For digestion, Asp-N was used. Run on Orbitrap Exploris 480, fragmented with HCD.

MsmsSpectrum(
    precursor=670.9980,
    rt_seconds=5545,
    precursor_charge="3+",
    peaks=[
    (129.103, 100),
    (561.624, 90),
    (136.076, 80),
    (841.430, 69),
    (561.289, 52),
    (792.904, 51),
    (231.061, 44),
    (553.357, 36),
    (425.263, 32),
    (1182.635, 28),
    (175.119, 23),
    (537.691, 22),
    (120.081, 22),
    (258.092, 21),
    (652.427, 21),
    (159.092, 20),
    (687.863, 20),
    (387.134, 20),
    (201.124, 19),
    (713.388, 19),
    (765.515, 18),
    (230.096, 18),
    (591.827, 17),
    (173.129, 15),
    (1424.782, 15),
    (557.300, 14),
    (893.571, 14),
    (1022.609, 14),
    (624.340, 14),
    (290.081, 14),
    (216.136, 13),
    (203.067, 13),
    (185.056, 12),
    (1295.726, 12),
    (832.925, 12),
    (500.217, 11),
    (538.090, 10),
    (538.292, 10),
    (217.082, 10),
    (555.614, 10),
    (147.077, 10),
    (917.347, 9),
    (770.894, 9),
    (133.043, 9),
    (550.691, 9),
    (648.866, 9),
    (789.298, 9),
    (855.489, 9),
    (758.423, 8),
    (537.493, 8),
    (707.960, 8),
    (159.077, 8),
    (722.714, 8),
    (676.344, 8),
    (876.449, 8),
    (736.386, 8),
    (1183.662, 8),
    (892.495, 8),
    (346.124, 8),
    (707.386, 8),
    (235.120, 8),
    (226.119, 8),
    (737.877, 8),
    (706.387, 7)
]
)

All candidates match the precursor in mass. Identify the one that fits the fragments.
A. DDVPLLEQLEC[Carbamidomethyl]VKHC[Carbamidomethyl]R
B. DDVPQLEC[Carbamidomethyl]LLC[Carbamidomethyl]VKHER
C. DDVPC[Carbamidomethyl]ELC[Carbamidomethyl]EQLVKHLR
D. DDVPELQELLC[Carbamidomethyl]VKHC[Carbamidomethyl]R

C. A count of matched b and y ions gives 4 for A, 4 for B, 14 for C and 4 for D.

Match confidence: 99%
Peak annotations: imm. C(cam) = 133.043, y1 = 175.119, a2 = 203.067, b2 = 231.061, internal PC[Carbamidomethyl]E = 387.134, y3 = 425.263, internal PC[Carbamidomethyl]EL = 500.217, y4 = 553.357, y13+++ = 561.289, y13+++ isotope = 561.624, y9++ = 591.827, y5 = 652.427, y6 = 765.515, y12++ = 792.904, y13-NH3++ = 832.925, y13++ = 841.430, y7 = 893.571, y8 = 1022.609, y9 = 1182.635, y10 = 1295.726, y11 = 1424.782